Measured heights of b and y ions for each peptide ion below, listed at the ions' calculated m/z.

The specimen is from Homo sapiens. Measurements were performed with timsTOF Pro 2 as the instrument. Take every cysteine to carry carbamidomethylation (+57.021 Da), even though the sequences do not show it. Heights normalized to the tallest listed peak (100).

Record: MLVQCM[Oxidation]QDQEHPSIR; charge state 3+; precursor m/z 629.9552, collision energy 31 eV
708.803; 100 = y11++,
628.788; 86 = y10++,
555.270; 78 = y9++,
472.259; 75 = b4+,
1416.599; 71 = y11+,
472.288; 60 = y4+,
866.448; 59 = y7+,
491.241; 55 = y8++,
878.909; 53 = y14++,
344.200; 52 = b3+,
822.367; 40 = y13++

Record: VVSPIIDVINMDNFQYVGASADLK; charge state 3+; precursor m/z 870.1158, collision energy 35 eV
923.483; 100 = y9+,
823.492; 95 = b8+,
526.275; 80 = y10++,
760.420; 78 = y8+,
661.352; 75 = y7+,
936.576; 59 = b9+,
496.313; 55 = b5+,
1162.086; 52 = y21++,
724.424; 50 = b7+,
942.962; 47 = y17++,
893.427; 47 = y16++,
375.224; 44 = y3+,
446.261; 42 = y4+,
533.293; 39 = y5+,
1205.602; 39 = y22++,
1051.542; 38 = y10+,
836.885; 37 = y15++,
1050.619; 34 = b10+,
1312.653; 33 = y12+,
604.330; 32 = y6+,
1181.660; 22 = b11+,
609.397; 20 = b6+,
1198.610; 16 = y11+

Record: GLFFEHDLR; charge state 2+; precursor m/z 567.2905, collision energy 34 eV
816.400; 100 = y6+,
669.331; 58 = y5+,
288.203; 40 = y2+,
846.378; 34 = b7+,
540.289; 22 = y4+,
963.468; 13 = y7+

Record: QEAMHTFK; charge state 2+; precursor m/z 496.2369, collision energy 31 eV
329.146; 100 = b3+,
863.408; 90 = y7+,
395.229; 81 = y3+,
294.181; 71 = y2+,
734.365; 44 = y6+,
532.288; 43 = y4+,
663.328; 26 = y5+

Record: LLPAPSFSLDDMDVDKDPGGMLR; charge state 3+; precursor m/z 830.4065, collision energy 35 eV
1047.977; 100 = y19++,
601.795; 82 = y11++,
1132.022; 72 = y21++,
1087.556; 56 = y10+,
630.339; 55 = y6+,
873.461; 48 = y8+,
882.401; 46 = y16++,
324.228; 40 = b3+,
544.282; 39 = y10++,
395.265; 38 = b4+,
988.488; 37 = y9+,
1563.678; 36 = y14+,
999.451; 29 = y18++,
1448.651; 19 = y13+,
745.366; 12 = y7+

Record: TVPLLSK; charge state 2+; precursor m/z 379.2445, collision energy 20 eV
656.434; 100 = y6+,
298.176; 62 = b3+,
524.344; 62 = b5+,
411.260; 55 = b4+,
347.229; 52 = y3+,
460.313; 45 = y4+,
234.145; 44 = y2+,
611.376; 19 = b6+

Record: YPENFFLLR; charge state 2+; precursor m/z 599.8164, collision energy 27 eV
548.355; 100 = y4+,
651.277; 100 = b5+,
288.203; 95 = y2+,
504.209; 91 = b4+,
809.467; 83 = y6+,
1035.562; 82 = y8+,
938.509; 74 = y7+,
390.166; 70 = b3+,
401.287; 63 = y3+,
695.424; 52 = y5+,
1024.514; 46 = b8+

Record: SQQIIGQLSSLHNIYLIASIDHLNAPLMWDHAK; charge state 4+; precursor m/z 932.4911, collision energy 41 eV
909.951; 100 = y16++,
1042.553; 91 = b10+,
755.405; 86 = b7+,
627.346; 80 = b6+,
499.250; 77 = y8++,
787.356; 77 = y6+,
830.917; 72 = y14++,
1023.035; 69 = y18++,
1104.567; 61 = y19++,
997.492; 57 = y8+,
344.156; 48 = b3+,
457.241; 42 = b4+,
1295.656; 36 = y11+,
1182.572; 34 = y10+,
966.493; 29 = y17++,
570.325; 15 = b5+,
955.031; 12 = b17++

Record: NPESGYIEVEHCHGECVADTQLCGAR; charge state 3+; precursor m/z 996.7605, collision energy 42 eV
1281.052; 100 = y22++,
1324.568; 86 = y23++,
648.262; 85 = b6+,
991.463; 85 = y9+,
1114.468; 79 = y19++,
761.346; 61 = b7+,
805.398; 51 = y7+,
869.860; 47 = b15++,
1000.412; 44 = y17++,
1415.590; 44 = b12+,
341.146; 34 = b3+,
1252.541; 17 = y21++

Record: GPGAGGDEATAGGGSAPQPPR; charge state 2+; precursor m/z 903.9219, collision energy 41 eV
923.469; 100 = y10+,
665.373; 94 = y6+,
283.140; 91 = b4+,
512.210; 84 = b7+,
866.448; 74 = y9+,
641.253; 70 = b8+,
594.336; 66 = y5+,
1166.591; 21 = y13+

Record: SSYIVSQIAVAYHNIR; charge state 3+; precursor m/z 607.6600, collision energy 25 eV
636.346; 100 = y11++,
528.801; 78 = y9++,
823.930; 74 = b15++,
765.378; 73 = b7+,
685.881; 71 = y12++,
872.474; 69 = y7+,
592.830; 67 = y10++,
742.423; 67 = y13++,
550.287; 66 = b5+,
472.259; 63 = y8++,
338.135; 62 = b3+,
878.462; 58 = b8+,
539.305; 53 = y4+,
867.470; 52 = y15++,
702.368; 51 = y5+,
823.954; 49 = y14++,
943.511; 49 = y8+,
773.405; 42 = y6+,
767.388; 40 = b14++,
1056.595; 38 = y9+,
436.741; 34 = y7++,
451.219; 29 = b4+

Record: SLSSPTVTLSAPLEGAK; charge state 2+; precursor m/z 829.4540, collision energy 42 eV
614.351; 100 = y6+,
773.404; 50 = b8+,
886.488; 40 = b9+,
986.552; 40 = y10+,
201.123; 39 = b2+,
685.388; 34 = y7+,
1457.785; 33 = y15+,
1085.620; 33 = y11+,
1283.721; 33 = y13+,
1370.753; 32 = y14+,
885.504; 25 = y9+,
772.420; 5 = y8+